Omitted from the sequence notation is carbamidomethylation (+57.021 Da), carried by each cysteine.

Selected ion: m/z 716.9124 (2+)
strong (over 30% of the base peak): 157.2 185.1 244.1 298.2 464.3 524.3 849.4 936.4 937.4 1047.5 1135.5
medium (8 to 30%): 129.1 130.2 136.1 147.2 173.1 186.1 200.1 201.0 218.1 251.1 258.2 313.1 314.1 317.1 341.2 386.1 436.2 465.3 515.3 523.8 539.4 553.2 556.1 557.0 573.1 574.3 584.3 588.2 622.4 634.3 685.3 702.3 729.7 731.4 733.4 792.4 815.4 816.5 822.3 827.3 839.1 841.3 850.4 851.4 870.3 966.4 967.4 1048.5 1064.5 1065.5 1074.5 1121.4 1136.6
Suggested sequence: IALAQSGGTGIFVAK, high
Modified residues: none
Formula: C65H109N17O19
Bond coverage: 11 of 14
Peptide ends: one end was not made by the enzyme
Stretches of unproven order: I1-A2, G8-T9, G10-I11
Marked peaks: y1-18 (129.1); y1 (147.2); a2 (157.2); b2 (185.1); y2-18 (200.1); y2 (218.1); b3 (298.2); y3 (317.1); a4 (341.2); y4 (464.3); y4 M+1 (465.3); b6 (584.3); y6 (634.3); y8 (792.4); y9 (849.4); y9 M+1 (850.4); y10 (936.4); y10 M+1 (937.4); y11-17 (1047.5); y11-17 M+1 (1048.5); y11 (1064.5); y11 M+1 (1065.5); y12 (1135.5); y12 M+1 (1136.6)

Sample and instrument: The sample was sourced from Trichodesmium erythraeum IMS101. The sample: strain: IMS101. Enzymatic digestion was performed using trypsin. Spectrometer: Orbitrap Fusion. Fragment tolerance: 0.5 m/z.